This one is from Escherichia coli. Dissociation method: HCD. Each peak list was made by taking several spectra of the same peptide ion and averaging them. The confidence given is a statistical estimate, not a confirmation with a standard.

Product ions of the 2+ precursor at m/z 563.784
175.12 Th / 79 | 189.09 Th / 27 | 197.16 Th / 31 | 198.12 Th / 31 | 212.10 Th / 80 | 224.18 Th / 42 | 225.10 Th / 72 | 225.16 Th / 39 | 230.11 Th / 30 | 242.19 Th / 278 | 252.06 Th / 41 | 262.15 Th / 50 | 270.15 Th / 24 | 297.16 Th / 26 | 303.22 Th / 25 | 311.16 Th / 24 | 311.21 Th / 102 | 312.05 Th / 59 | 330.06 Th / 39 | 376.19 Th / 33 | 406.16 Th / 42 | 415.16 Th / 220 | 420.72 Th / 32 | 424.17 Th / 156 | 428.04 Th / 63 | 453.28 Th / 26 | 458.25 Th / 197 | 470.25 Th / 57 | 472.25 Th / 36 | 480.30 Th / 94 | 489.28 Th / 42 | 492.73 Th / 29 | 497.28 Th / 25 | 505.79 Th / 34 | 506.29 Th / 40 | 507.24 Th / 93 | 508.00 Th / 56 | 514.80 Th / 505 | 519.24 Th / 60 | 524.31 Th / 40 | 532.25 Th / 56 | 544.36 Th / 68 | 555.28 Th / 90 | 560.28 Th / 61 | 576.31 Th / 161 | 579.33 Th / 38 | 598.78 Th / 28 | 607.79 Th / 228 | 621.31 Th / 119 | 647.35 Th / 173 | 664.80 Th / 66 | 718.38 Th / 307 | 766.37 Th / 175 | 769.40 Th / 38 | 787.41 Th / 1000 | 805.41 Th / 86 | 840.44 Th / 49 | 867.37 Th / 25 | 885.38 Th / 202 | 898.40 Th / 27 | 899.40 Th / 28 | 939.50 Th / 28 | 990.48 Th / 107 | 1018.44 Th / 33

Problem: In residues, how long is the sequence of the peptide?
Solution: Its length is 10 residues.

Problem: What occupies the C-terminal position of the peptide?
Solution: Arginine, written R.

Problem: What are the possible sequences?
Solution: LKS[Phospho]AASLNSR
P(correct): 0.99

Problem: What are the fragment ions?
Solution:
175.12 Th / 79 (y1) | 189.09 Th / 27 (unassigned) | 197.16 Th / 31 (unassigned) | 198.12 Th / 31 (unassigned) | 212.10 Th / 80 (internal AAS-H2O) | 224.18 Th / 42 (b2-H2O) | 225.10 Th / 72 (unassigned) | 225.16 Th / 39 (b2-NH3) | 230.11 Th / 30 (internal AAS) | 242.19 Th / 278 (b2) | 252.06 Th / 41 (unassigned) | 262.15 Th / 50 (y2) | 270.15 Th / 24 (unassigned) | 297.16 Th / 26 (unassigned) | 303.22 Th / 25 (unassigned) | 311.16 Th / 24 (unassigned) | 311.21 Th / 102 (b3-H3PO4) | 312.05 Th / 59 (unassigned) | 330.06 Th / 39 (unassigned) | 376.19 Th / 33 (y3) | 406.16 Th / 42 (unassigned) | 415.16 Th / 220 (unassigned) | 420.72 Th / 32 (unassigned) | 424.17 Th / 156 (unassigned) | 428.04 Th / 63 (unassigned) | 453.28 Th / 26 (b5-H3PO4) | 458.25 Th / 197 (y9-H3PO4 2+) | 470.25 Th / 57 (unassigned) | 472.25 Th / 36 (y4-NH3) | 480.30 Th / 94 (unassigned) | 489.28 Th / 42 (y4) | 492.73 Th / 29 (unassigned) | 497.28 Th / 25 (unassigned) | 505.79 Th / 34 (unassigned) | 506.29 Th / 40 (unassigned) | 507.24 Th / 93 (y9 2+) | 508.00 Th / 56 (unassigned) | 514.80 Th / 505 (parent-H3PO4 2+) | 519.24 Th / 60 (unassigned) | 524.31 Th / 40 (unassigned) | 532.25 Th / 56 (unassigned) | 544.36 Th / 68 (unassigned) | 555.28 Th / 90 (unassigned) | 560.28 Th / 61 (unassigned) | 576.31 Th / 161 (y5) | 579.33 Th / 38 (unassigned) | 598.78 Th / 28 (unassigned) | 607.79 Th / 228 (unassigned) | 621.31 Th / 119 (unassigned) | 647.35 Th / 173 (y6) | 664.80 Th / 66 (unassigned) | 718.38 Th / 307 (y7) | 766.37 Th / 175 (unassigned) | 769.40 Th / 38 (unassigned) | 787.41 Th / 1000 (y8-H3PO4) | 805.41 Th / 86 (unassigned) | 840.44 Th / 49 (unassigned) | 867.37 Th / 25 (y8-H2O) | 885.38 Th / 202 (y8) | 898.40 Th / 27 (unassigned) | 899.40 Th / 28 (unassigned) | 939.50 Th / 28 (unassigned) | 990.48 Th / 107 (unassigned) | 1018.44 Th / 33 (unassigned)

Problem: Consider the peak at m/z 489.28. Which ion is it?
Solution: Assignment for m/z 489.28: y4, i.e. the last 4 residues (LNSR), charge 1+.